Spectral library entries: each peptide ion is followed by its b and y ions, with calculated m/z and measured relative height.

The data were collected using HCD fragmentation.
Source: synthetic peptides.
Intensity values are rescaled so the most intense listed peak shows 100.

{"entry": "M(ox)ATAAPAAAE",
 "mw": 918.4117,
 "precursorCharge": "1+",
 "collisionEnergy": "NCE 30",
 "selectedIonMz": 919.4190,
 "masses": [701.329, 630.292, 559.254, 529.262, 462.202, 458.225, 391.165, 320.127, 290.135, 219.080, 148.060],
 "heights": [11, 6, 5, 18, 23, 100, 13, 6, 5, 16, 4],
 "assignment": ["b_8", "b_7", "b_6", "y_6", "b_5", "y_5", "b_4", "b_3", "y_3", "b_2", "y_1"]}

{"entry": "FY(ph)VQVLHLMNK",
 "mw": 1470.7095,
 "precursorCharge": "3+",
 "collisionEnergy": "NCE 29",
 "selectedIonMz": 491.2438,
 "masses": [854.492, 830.385, 755.423, 717.301, 663.309, 662.828, 642.339, 618.232, 541.313, 540.768, 505.280, 491.779, 490.174, 484.225, 392.196, 391.105, 321.673, 261.156, 147.113],
 "heights": [14, 21, 25, 56, 20, 71, 85, 57, 24, 22, 47, 24, 21, 74, 40, 100, 51, 17, 35],
 "assignment": ["y_7", "b_6", "y_6", "b_5", "b_10++", "y_10++", "y_5", "b_4", "y_9++", "b_8++", "y_4", "y_8++", "b_3", "b_7++", "y_3", "b_2", "y_5++", "y_2", "y_1"]}

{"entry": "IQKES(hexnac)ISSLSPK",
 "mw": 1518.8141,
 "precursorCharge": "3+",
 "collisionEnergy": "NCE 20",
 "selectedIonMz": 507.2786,
 "masses": [731.430, 703.872, 639.843, 618.346, 531.314, 499.287, 444.282, 370.245, 331.198, 244.166, 242.150],
 "heights": [7, 25, 63, 60, 11, 25, 7, 18, 18, 22, 100],
 "assignment": ["y_7", "y_11++", "y_10++", "y_6", "y_5", "b_4", "y_4", "b_3", "y_3", "y_2", "b_2"]}

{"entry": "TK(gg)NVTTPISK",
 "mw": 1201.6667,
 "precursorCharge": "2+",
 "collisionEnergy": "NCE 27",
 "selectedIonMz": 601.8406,
 "masses": [1101.626, 1056.568, 969.536, 859.488, 759.400, 745.445, 658.352, 646.377, 557.304, 551.317, 545.329, 458.236, 444.282, 347.229, 344.193, 234.145, 147.113],
 "heights": [1, 4, 9, 100, 16, 25, 7, 40, 15, 17, 19, 13, 46, 2, 32, 23, 6],
 "assignment": ["y_9", "b_9", "b_8", "y_8", "b_6", "y_7", "b_5", "y_6", "b_4", "y_9++", "y_5", "b_3", "y_4", "y_3", "b_2", "y_2", "y_1"]}

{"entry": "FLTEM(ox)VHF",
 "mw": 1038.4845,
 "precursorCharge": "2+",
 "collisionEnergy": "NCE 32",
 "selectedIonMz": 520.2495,
 "masses": [892.423, 874.413, 779.339, 678.292, 549.249, 437.710, 402.214, 303.145, 261.160, 166.086],
 "heights": [14, 5, 100, 17, 13, 7, 12, 67, 29, 3],
 "assignment": ["y_7", "b_7", "y_6", "y_5", "y_4", "b_7++", "y_3", "y_2", "b_2", "y_1"]}

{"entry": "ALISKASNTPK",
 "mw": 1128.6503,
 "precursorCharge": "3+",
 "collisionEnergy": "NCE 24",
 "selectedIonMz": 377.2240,
 "masses": [832.452, 745.420, 617.325, 546.288, 529.814, 473.272, 416.730, 373.214, 244.166, 185.128],
 "heights": [6, 4, 13, 5, 14, 100, 49, 17, 6, 19],
 "assignment": ["y_8", "y_7", "y_6", "y_5", "y_10++", "y_9++", "y_8++", "y_7++", "y_2", "b_2"]}

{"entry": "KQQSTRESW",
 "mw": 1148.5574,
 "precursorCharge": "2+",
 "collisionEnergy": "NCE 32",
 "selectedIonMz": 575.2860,
 "masses": [1021.470, 945.475, 893.411, 765.353, 729.400, 678.321, 577.273, 511.239, 473.241, 429.725, 385.219, 365.204, 292.129, 257.161, 205.097],
 "heights": [70, 3, 100, 43, 2, 9, 5, 3, 12, 4, 4, 1, 6, 11, 14],
 "assignment": ["y_8", "b_8", "y_7", "y_6", "b_6", "y_5", "y_4", "y_8++", "b_8++", "b_7++", "b_3", "b_6++", "y_2", "b_2", "y_1"]}

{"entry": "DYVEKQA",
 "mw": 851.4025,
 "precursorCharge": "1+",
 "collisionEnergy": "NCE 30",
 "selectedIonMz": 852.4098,
 "masses": [763.362, 507.209, 475.251, 378.166, 346.208, 279.098, 218.114],
 "heights": [54, 35, 18, 79, 45, 100, 28],
 "assignment": ["b_6", "b_4", "y_4", "b_3", "y_3", "b_2", "y_2"]}

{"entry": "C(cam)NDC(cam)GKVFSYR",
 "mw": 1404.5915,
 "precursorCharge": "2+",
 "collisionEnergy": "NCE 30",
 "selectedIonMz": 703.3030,
 "masses": [1131.525, 1016.498, 981.392, 856.468, 834.323, 799.446, 735.255, 671.351, 623.288, 607.160, 572.283, 566.266, 550.138, 508.753, 425.214, 390.108, 338.182, 275.081, 175.119],
 "heights": [68, 56, 9, 67, 21, 9, 10, 100, 40, 7, 91, 45, 6, 43, 48, 56, 9, 33, 27],
 "assignment": ["y_9", "y_8", "b_8", "y_7", "b_7", "y_6", "b_6", "y_5", "y_10++", "b_5", "y_4", "y_9++", "b_4", "y_8++", "y_3", "b_3", "y_2", "b_2", "y_1"]}

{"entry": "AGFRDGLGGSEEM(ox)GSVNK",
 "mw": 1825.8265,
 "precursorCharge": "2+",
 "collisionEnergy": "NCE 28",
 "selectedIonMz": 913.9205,
 "masses": [1566.685, 1467.617, 1380.585, 1323.563, 1280.579, 1176.528, 1110.473, 1047.485, 849.891, 831.411, 780.356, 774.389, 734.312, 717.368, 662.285, 651.313, 588.768, 547.262, 504.278, 360.224, 261.156, 147.113],
 "heights": [54, 29, 14, 29, 25, 71, 18, 36, 18, 14, 14, 29, 18, 32, 14, 29, 21, 50, 21, 18, 100, 29],
 "assignment": ["b_16", "b_15", "b_14", "b_13", "y_13", "b_12", "y_11", "b_11", "y_16++", "b_9", "y_7", "b_8", "b_15++", "b_7", "b_13++", "y_6", "b_12++", "b_5", "y_5", "y_3", "y_2", "y_1"]}